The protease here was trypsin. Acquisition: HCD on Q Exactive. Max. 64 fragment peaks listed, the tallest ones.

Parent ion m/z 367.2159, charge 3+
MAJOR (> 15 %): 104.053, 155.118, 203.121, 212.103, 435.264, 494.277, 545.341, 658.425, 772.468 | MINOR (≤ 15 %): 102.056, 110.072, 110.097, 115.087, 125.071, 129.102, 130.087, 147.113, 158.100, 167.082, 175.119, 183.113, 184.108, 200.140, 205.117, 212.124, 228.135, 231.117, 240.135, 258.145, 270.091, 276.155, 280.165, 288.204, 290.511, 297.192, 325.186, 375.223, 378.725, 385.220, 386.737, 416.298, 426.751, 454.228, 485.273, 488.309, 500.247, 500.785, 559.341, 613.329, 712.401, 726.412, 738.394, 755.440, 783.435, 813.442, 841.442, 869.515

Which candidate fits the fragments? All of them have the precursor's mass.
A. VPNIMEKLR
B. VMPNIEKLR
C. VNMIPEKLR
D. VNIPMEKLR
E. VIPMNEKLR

The peptide is VMPNIEKLR (B).

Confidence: 99%
Fragment assignments: 102.056 = E immonium, 104.053 = M immonium, 175.119 = y1, 184.108 = internal-PN-CO, 200.140 = y3-NH3^2+, 203.121 = a2, 212.103 = internal-PN, 228.135 = internal-NI, 231.117 = b2, 240.135 = internal-EK-H2O, 258.145 = internal-EK, 288.204 = y2, 290.511 = y7^3+, 325.186 = internal-PNI, 386.737 = y6^2+, 416.298 = y3, 426.751 = y7-NH3^2+, 435.264 = y7^2+, 454.228 = internal-PNIE, 485.273 = internal-NIEK, 500.785 = y8^2+, 545.341 = y4, 658.425 = y5, 755.440 = y6-NH3, 772.468 = y6, 869.515 = y7